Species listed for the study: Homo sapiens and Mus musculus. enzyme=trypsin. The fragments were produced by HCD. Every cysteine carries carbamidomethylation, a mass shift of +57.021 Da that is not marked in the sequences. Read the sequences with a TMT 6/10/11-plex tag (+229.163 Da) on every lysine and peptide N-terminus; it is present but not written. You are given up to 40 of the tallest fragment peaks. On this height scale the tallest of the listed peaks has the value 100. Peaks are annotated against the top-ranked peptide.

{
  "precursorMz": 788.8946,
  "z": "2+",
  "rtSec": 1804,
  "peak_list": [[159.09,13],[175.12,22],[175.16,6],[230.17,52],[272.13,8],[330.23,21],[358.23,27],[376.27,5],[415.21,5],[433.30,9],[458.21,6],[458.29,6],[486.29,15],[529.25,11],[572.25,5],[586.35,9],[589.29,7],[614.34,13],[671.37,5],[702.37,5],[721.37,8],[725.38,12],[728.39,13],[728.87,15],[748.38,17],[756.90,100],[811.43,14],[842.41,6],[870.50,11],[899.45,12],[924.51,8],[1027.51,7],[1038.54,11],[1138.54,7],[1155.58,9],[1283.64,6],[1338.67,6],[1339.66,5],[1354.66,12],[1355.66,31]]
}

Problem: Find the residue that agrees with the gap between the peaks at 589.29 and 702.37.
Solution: gap=113.08; residue=leucine or isoleucine (L/I); residue mass=113.08

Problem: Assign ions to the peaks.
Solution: immonium W at 159.09; y1 at 175.12; cleaved tag at 230.17; y2-NH3 at 272.13; a1 at 330.23; b1 at 358.23; y3-NH3 at 458.21; a2 at 458.29; b2 at 486.29; y4-NH3 at 572.25; a3 at 586.35; y4 at 589.29; b3 at 614.34; b4 at 671.37; y5 at 702.37; b5 at 728.39; precursor-CH4SO^2 at 756.90; b6-CH4SO at 811.43; y8-CH4SO at 899.45; b7-CH4SO at 924.51; y9-CH4SO at 1027.51; b10-CH4SO at 1338.67

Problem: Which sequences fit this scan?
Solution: QQQGGM(ox)INWNR (confidence 0.99)

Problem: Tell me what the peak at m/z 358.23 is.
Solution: m/z 358.23 corresponds to b1, i.e. the first residue (Q), charge 1+.